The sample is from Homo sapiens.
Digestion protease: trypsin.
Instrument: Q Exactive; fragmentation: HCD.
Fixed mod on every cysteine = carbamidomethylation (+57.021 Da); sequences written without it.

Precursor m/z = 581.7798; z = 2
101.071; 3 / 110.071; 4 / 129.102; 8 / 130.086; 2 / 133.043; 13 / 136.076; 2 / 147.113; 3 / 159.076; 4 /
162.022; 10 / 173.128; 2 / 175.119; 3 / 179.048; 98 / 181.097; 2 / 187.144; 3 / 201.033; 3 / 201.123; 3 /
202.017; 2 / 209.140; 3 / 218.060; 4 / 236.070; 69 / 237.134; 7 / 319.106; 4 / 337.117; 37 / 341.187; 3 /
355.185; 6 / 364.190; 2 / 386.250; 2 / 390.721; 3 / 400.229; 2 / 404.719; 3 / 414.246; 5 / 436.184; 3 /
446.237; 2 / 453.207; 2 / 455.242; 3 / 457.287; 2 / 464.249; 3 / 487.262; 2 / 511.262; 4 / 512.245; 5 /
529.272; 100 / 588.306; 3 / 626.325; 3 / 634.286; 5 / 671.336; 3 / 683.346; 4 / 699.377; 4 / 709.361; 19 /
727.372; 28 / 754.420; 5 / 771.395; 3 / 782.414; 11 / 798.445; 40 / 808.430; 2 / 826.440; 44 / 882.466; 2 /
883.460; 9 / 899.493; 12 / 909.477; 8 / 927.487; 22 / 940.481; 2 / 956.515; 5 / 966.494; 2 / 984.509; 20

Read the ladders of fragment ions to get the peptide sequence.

A precursor at m/z 581.7798 with charge 2+ means a neutral mass of 1161.545 Da.

y series | from C-terminus | start H2O + H+ (19.018):
y1 179.048: +160.030 = C(+57.02)
y2 236.070: +57.022 = G
y3 337.117: +101.047 = T
y4 436.184: +99.067 = V
y6 634.286: +198.102 = a gap, perhaps P + T
From the final y ion to the full peptide (MH+): 528.27 = an unread stretch

b series (read from the N-terminus; start 1.007, a proton):
b? 414.246: +413.239 = an unread stretch
b? 529.272: +115.026 = D
b? 626.325: +97.053 = P
b? 727.372: +101.047 = T
b? 826.440: +99.068 = V
b? 927.487: +101.047 = T
b? 984.509: +57.022 = G
How far from the last b ion to MH+ minus water? 160.03 = C(+57.02)

That gives [413.239]DPTVTGC; these steps do not settle the rest.

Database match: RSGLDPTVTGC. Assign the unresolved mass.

413.239 Da is RSGL, whose residues add up to 413.239.
Total: 1161.545 Da calculated, 1161.545 Da from the precursor.

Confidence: secure
Fragment assignments: 133.043 (imm. C(cam)), 159.076 (int(TG)), 173.128 (int(TV-CO)), 179.048 (y1), 201.123 (int(TV)), 218.060 (y2-H2O), 236.070 (y2), 319.106 (y3-H2O), 337.117 (y3), 355.185 (b7-H2O^2), 364.190 (b7^2), 386.250 (a4), 404.719 (b8-H2O^2), 414.246 (b4), 436.184 (y4), 455.242 (b9-H2O^2), 464.249 (b9^2), 511.262 (b5-H2O), 512.245 (b5-NH3), 529.272 (b5), 626.325 (b6), 634.286 (y6), 699.377 (a7), 709.361 (b7-H2O), 727.372 (b7), 798.445 (a8), 808.430 (b8-H2O), 826.440 (b8), 899.493 (a9), 909.477 (b9-H2O), 927.487 (b9), 956.515 (a10), 966.494 (b10-H2O), 984.509 (b10)